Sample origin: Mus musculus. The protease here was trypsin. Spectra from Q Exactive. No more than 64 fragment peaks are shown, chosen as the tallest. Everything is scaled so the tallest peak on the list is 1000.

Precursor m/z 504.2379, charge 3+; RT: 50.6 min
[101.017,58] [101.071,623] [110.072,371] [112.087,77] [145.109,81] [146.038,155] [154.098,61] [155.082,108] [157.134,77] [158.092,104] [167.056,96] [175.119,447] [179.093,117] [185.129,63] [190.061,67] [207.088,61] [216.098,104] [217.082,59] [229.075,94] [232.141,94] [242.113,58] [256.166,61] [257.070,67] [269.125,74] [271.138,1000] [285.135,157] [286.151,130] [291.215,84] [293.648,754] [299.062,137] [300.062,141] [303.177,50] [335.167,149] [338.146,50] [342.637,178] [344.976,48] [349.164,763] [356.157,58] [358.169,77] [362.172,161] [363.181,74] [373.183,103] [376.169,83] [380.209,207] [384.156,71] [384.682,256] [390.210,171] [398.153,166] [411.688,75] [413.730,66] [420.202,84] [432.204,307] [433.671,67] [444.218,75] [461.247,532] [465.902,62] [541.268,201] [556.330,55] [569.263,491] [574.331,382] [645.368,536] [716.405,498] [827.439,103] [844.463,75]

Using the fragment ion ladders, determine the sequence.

Given a precursor m/z of 504.2379 and a charge of 3+, the neutral mass equals 1509.692 Da.

The y series goes from the C-terminus, and its starting value is water plus a proton (19.018):
y1 175.119: +156.101 = R
y2 303.177: +128.058 = Q
y3 390.210: +87.033 = S
y4 461.247: +71.037 = A
y5 574.331: +113.084 = L/I
y6 645.368: +71.037 = A
y7 716.405: +71.037 = A
y8 844.463: +128.058 = Q
Spacing between the final y ion and MH+: 666.24 = unidentified residues

Beginning at a proton (1.007), read the b ions from the N-terminus:
b1 232.141: +231.134 = S with the terminal +144.10
b2 363.181: +131.040 = M

Given the precursor mass, the b ion at 363.181 and the y ion at 844.463 break bonds that are 304.06 apart: unidentified residues

Combined: (+144.10)-SM<304.06>QAALASQR. These steps give only the mass of each gap. Any L could be I.

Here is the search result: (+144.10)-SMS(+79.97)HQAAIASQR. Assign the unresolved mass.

304.06 = S(+79.97)H (calculated 304.057)
Calculated mass 1509.688 Da; observed 1509.692 Da.

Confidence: 0.98
Peak labels:
101.071 → immonium Q
110.072 → immonium H
112.087 → immonium R-NH3
145.109 → intact tag
157.134 → internal-AI-CO
158.092 → y1-NH3
175.119 → y1
185.129 → internal-AI
216.098 → internal-SQ
232.141 → b1
256.166 → internal-AAI
271.138 → internal-QAA
285.135 → b4-H3PO4++
286.151 → y2-NH3
303.177 → y2
349.164 → b5-H3PO4++
363.181 → b2
373.183 → y3-NH3
384.682 → b6-H3PO4++
390.210 → y3
398.153 → b5++
413.730 → y8-H2O++
420.202 → b7-H3PO4++
432.204 → b3-H3PO4
433.671 → b6++
444.218 → y4-NH3
461.247 → y4
569.263 → b4-H3PO4
574.331 → y5
645.368 → y6
716.405 → y7
827.439 → y8-NH3
844.463 → y8